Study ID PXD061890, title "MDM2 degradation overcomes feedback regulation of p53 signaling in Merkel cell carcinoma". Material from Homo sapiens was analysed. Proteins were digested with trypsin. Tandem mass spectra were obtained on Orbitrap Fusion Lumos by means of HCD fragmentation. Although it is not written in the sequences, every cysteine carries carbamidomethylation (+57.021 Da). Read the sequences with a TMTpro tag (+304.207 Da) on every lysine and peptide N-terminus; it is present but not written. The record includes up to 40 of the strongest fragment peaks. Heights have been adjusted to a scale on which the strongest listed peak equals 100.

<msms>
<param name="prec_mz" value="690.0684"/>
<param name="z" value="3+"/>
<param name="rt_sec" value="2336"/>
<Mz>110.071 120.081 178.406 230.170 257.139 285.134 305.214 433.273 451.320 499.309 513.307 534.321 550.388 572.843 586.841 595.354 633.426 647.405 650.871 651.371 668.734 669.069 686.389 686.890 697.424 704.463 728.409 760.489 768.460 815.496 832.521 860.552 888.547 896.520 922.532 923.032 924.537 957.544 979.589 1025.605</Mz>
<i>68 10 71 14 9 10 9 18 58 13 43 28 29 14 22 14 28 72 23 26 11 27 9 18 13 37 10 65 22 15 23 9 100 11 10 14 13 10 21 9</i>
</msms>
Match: QTLIQHFQAM(+15.99)VK, near certain
PTMs: oxidation on M10
Monoisotopic mass: 2067.1796 Da
Bond coverage: 11 of 11
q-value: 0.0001
Source protein: Amyloid beta precursor like protein 2 (APLP2, Q06481)
Position in protein: 428-439
Organism: Homo sapiens
Residues whose order the peaks leave open: none
Labelled peaks: 110.071 = immonium H, 120.081 = immonium F, 257.139 = internal HF-CO, 285.134 = internal HF, 305.214 = tag ion, 433.273 = b(1), 451.320 = y(1), 513.307 = b(6) 2+, 534.321 = b(2), 550.388 = y(2), 586.841 = b(7) 2+, 633.426 = y(3)-CH4SO, 647.405 = b(3), 650.871 = b(8) 2+, 651.371 = b(8) 2+ isotope, 668.734 = precursor-CH4SO 3+, 686.389 = b(9) 2+, 697.424 = y(3), 704.463 = y(4)-CH4SO, 760.489 = b(4), 768.460 = y(4), 832.521 = y(5)-CH4SO, 860.552 = a(5), 888.547 = b(5), 896.520 = y(5), 979.589 = y(6)-CH4SO, 1025.605 = b(6)